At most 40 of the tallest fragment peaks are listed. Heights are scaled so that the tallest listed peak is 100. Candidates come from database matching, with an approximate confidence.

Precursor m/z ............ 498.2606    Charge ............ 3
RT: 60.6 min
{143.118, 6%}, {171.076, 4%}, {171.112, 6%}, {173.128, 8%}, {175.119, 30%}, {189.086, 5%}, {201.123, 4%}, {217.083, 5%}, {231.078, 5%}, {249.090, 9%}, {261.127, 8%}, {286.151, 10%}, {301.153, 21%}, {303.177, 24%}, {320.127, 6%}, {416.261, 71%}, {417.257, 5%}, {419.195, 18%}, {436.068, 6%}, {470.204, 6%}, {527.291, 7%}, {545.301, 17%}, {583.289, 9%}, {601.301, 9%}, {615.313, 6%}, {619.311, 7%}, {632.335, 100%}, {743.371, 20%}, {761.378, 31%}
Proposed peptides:
* VATM(ox)LSLESELQR (high)
Modified residues: oxidation on M4; Formula: C62H109N17O23S; Precursor error: -0.2 ppm; Cleavages seen: 9 of 12; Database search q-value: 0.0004; Taxon: Homo sapiens; Order not fixed by the main ion series: V1-A2, T3-M4, L5-S6
Assignments:
m/z 143.118: a_2
m/z 171.112: b_2
m/z 173.128: internal LS-CO
m/z 175.119: y_1
m/z 189.086: internal ES-CO
m/z 201.123: internal LS
m/z 217.083: internal ES
m/z 231.078: internal TM(ox)-H2O
m/z 249.090: internal TM(ox)
m/z 261.127: internal M(ox)L
m/z 286.151: y_2-NH3
m/z 303.177: y_2
m/z 320.127: internal ATM(ox)
m/z 416.261: y_3
m/z 419.195: b_4
m/z 527.291: y_4-H2O
m/z 545.301: y_4
m/z 601.301: b_6-H2O
m/z 615.313: y_5-NH3
m/z 619.311: b_6
m/z 632.335: y_5
m/z 743.371: y_6-H2O
m/z 761.378: y_6

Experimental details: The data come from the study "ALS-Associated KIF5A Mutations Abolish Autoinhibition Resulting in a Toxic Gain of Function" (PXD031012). Organism: Homo sapiens. The study asks how ALS-linked KIF5A mutations causing exon 27 skipping alter the motor protein's function and interactions. V5-tagged wild-type KIF5A or the ALS mutant lacking exon 27 was expressed in a neuroblastoma cell line, immunoprecipitated, and its interacting proteins were identified by LC-MS/MS. Digestion: trypsin.